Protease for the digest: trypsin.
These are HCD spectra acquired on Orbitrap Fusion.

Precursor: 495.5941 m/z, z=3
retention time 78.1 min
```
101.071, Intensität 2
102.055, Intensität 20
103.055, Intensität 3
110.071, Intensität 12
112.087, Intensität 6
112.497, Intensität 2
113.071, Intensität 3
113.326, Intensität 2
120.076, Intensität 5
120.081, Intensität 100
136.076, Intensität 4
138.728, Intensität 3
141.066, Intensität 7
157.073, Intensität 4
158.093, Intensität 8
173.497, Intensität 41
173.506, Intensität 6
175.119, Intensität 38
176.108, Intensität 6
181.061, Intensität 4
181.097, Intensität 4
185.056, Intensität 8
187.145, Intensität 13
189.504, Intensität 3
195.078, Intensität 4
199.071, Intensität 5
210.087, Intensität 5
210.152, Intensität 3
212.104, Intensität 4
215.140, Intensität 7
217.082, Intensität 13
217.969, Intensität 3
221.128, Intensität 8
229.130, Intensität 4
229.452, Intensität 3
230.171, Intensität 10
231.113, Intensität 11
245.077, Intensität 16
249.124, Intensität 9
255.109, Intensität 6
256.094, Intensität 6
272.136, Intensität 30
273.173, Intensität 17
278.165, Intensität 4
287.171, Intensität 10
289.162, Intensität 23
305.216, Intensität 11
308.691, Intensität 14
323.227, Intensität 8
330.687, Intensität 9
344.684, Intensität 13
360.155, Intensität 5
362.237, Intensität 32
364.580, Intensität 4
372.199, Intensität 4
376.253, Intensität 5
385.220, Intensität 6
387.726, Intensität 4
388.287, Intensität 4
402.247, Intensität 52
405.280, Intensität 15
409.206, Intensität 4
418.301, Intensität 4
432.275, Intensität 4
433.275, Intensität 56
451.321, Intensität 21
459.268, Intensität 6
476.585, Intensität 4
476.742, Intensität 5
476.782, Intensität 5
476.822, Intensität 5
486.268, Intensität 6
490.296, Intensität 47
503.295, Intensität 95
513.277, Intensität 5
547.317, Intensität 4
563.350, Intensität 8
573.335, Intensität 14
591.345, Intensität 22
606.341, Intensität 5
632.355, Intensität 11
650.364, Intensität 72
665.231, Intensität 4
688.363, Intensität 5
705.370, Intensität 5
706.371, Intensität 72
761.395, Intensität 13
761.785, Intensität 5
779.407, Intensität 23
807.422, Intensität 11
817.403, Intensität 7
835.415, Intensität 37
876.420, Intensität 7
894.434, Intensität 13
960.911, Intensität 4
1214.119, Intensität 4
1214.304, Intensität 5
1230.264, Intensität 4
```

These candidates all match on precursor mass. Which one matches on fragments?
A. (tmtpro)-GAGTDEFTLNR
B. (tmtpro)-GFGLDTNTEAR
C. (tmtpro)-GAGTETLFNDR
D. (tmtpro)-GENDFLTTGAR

A ((tmtpro)-GAGTDEFTLNR). Matching b and y ions: 13 for A, 2 for B, 6 for C and 2 for D.

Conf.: 0.99
Matched peaks: 120.081: immonium F | 503.295: y4 | 706.371: b5 | 650.364: y5 | 433.275: b2 | 402.247: y3 | 490.296: b3 | 175.119: y1 | 835.415: b6 | 362.237: b1 | 272.136: y2-NH3 | 779.407: y6 | 289.162: y2 | 591.345: b4 | 102.055: immonium E | 245.077: int DE | 405.280: a2 | 573.335: b4-H2O | 894.434: y7 | 217.082: int TD | 187.145: int TL-CO | 761.395: y6-H2O | 305.216: cleaved tag | 231.113: int FT-H2O | 632.355: y5-H2O | 807.422: a6 | 249.124: int FT | 158.093: y1-NH3 | 221.128: int FT-CO | 563.350: a4 | 215.140: int TL | 817.403: b6-H2O | 876.420: y7-H2O | 112.087: immonium R-NH3 | 486.268: y4-NH3 | 385.220: y3-NH3 | 199.071: int TD-H2O | 688.363: b5-H2O